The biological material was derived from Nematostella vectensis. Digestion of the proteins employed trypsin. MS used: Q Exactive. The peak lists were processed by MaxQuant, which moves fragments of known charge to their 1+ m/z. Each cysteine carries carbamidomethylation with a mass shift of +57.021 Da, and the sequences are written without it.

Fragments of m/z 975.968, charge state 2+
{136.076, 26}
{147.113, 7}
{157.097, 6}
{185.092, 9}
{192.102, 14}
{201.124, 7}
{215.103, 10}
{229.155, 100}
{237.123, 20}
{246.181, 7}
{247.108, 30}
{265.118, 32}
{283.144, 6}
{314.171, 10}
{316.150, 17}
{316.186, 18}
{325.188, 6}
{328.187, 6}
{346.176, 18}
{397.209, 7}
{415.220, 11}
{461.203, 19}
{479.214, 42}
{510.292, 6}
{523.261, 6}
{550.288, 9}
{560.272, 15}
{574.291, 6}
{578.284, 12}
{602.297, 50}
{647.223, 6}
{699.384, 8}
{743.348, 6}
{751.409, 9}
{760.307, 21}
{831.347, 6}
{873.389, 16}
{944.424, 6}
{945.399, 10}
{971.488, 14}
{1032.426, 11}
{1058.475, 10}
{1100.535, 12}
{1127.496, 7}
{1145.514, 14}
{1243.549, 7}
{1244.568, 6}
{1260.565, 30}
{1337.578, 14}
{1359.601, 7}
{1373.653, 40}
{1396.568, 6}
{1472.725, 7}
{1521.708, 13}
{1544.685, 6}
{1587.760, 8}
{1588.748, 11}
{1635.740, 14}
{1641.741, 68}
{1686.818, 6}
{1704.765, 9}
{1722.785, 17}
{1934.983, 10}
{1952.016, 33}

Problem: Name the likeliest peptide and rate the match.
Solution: YTVDVLCEGYHIANSPL
Estimated confidence: 99%

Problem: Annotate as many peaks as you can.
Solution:
| m/z | ion |
|---|---|
| 229.155 | y2 |
| 479.214 | b4 |
| 1373.653 | y12 |
| 265.118 | b2 |
| 1260.565 | y11 |
| 247.108 | b2-18 |
| 136.076 | Y immonium |
| 237.123 | a2 |
| 461.203 | b4-18 |
| 316.186 | y3 |
| 346.176 | b3-18 |
| 1722.785 | b15 |
| 316.150 | internal-TVD |
| 560.272 | b5-18 |
| 1337.578 | b11 |
| 1635.740 | b14 |
| 971.488 | y9 |
| 1521.708 | b13 |
| 578.284 | b5 |
| 1100.535 | y10 |
| 415.220 | internal-TVDV |
| 215.103 | internal-VD |
| 314.171 | internal-VDV |
| 751.409 | y7 |
| 1704.765 | b15-18 |
| 185.092 | internal-SP |
| 550.288 | a5 |
| 1587.760 | y14 |
| 201.124 | internal-TV |
| 1243.549 | y11-17 |
| 1472.725 | y13 |
| 328.187 | internal-DVL |
| 1686.818 | y15 |
| 157.097 | internal-SP-28 |